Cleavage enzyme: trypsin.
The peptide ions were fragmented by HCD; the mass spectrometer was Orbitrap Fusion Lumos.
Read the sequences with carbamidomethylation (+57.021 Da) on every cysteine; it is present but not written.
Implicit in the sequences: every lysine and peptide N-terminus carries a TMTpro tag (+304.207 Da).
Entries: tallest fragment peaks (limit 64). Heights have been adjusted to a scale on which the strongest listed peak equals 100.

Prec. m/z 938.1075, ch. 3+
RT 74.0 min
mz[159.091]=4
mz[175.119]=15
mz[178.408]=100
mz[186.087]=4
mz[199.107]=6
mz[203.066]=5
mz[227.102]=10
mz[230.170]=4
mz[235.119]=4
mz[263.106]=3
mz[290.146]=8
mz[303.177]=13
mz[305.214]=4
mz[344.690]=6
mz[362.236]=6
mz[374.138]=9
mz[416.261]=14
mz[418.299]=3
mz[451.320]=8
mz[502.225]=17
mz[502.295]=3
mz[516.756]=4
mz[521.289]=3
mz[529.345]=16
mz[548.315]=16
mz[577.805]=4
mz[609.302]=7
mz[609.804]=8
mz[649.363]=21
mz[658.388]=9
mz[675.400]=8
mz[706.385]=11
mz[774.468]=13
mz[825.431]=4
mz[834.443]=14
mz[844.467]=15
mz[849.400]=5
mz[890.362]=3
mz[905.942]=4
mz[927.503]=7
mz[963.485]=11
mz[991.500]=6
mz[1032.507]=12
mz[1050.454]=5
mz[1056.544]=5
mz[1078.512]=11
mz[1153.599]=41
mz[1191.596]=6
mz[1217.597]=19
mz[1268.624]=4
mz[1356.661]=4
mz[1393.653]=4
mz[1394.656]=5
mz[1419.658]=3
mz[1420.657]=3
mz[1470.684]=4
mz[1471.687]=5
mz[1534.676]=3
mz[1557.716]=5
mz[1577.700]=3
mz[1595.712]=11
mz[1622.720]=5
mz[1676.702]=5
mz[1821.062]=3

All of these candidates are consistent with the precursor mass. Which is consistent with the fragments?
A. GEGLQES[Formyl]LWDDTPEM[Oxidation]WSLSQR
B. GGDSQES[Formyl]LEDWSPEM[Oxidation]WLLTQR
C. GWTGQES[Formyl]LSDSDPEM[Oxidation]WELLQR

Answer: C

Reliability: very likely
Fragment annotation: y9-CH4SO (1153.599); b3 (649.363); y9 (1217.597); b2 (548.315); y4 (529.345); y6 (844.467); y1 (175.119); b5 (834.443); y3 (416.261); y2 (303.177); b7 (1078.512); b12 (1595.712); b4 (706.385); b6 (963.485); y5 (658.388); PEM[Oxidation] internal (374.138); y9++ 13C (609.804); y7-CH4SO (927.503); y9++ (609.302); y7 (991.500); b8 (1191.596); b1 (362.236); y12-CH4SO 13C (1471.687); y8-CH4SO (1056.544); y13-CH4SO (1557.716); b10 13C (1394.656); imm. W (159.091); cleaved tag (305.214); b10 (1393.653); y12-CH4SO (1470.684); y10-CH4SO (1268.624); y11 13C (1420.657); y12 (1534.676); y11 (1419.658); b12-H2O (1577.700)